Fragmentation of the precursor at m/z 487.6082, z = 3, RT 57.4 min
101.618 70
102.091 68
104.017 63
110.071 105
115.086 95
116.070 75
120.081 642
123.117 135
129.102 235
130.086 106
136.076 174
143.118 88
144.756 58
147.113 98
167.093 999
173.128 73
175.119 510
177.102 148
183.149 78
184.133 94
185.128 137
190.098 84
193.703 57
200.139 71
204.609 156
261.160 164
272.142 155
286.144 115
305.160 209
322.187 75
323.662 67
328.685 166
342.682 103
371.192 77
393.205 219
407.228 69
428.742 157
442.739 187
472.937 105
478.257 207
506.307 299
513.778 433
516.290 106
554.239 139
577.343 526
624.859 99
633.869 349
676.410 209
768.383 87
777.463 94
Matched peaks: 175.119 y1 +R; 322.187 y2 +F; 506.307 y4 +AI; 577.343 y5 +A; 676.410 y6 +V; 777.463 y7 +T; 633.869 y11^2; 204.609 b3^2 +[Carbamidomethyl]-HGR; 286.144 b4^2 +Y; 342.682 b5^2 +L; 393.205 b6^2 +T; 442.739 b7^2 +V; 478.257 b8^2 +A; 513.778 b9^2 +A; 305.160 y2-NH3; 624.859 y11-H2O^2; 554.239 b4-NH3; 768.383 b6-NH3; 167.093 a1; 185.128 internal AI; 261.160 internal IF; 110.071 imm. H; 120.081 imm. F; 136.076 imm. Y
Top candidate: [Carbamidomethyl]-HGRYLTVAAIFR - toss-up; alternatively H[Carbamidomethyl]GRYLTVAAIFR - long shot
Measured neutral mass: 1459.803 Da

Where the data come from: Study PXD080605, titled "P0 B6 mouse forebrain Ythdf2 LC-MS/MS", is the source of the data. This sample is of Mus musculus origin. The sample: strain: C57BL/6; material: forebrain; time: postnatal day 0; genotype: wild type; treatment: Ythdf2 antibody pull-down; extract: co-immunoprecipitation, in-gel digest. Proteolysis was carried out with trypsin. Fragmentation was carried out by HCD, with Q Exactive Plus as the instrument.